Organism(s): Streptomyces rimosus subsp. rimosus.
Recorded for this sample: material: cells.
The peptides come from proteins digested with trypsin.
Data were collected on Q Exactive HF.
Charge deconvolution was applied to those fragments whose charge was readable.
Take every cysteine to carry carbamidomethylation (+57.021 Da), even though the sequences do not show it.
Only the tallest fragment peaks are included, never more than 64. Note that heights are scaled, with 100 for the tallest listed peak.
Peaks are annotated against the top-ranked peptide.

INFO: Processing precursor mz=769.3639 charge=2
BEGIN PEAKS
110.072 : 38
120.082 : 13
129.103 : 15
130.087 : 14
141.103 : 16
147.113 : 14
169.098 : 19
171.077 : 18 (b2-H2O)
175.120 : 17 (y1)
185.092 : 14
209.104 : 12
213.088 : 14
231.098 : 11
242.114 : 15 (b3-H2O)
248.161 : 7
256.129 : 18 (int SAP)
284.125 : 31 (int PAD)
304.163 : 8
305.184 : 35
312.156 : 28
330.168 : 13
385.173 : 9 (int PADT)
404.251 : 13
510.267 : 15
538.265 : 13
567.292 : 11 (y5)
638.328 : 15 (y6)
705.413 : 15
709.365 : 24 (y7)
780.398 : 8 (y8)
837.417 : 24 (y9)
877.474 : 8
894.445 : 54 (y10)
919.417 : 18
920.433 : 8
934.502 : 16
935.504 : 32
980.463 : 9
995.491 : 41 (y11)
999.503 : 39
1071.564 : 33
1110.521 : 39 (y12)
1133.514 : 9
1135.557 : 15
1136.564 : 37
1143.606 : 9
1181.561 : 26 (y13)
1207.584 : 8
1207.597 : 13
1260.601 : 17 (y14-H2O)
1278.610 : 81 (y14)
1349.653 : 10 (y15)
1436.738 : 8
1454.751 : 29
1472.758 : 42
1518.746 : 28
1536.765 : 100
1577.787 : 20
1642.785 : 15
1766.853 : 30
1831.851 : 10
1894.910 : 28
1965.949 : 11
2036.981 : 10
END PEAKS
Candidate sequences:
1. TSAPADTGGAAASYAAR (confident)
Modifications: none
Calculated mass: 1536.7168 Da
Error: -2.3 ppm
Intensity explained: 33%
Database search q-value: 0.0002
Protein match: Aliphatic sulfonates import ATP-binding protein SsuB (ssuB2, A0ABY3YVT9)
Residues: 13-29
Organism: Streptomyces rimosus
Observed mass: 1536.713 Da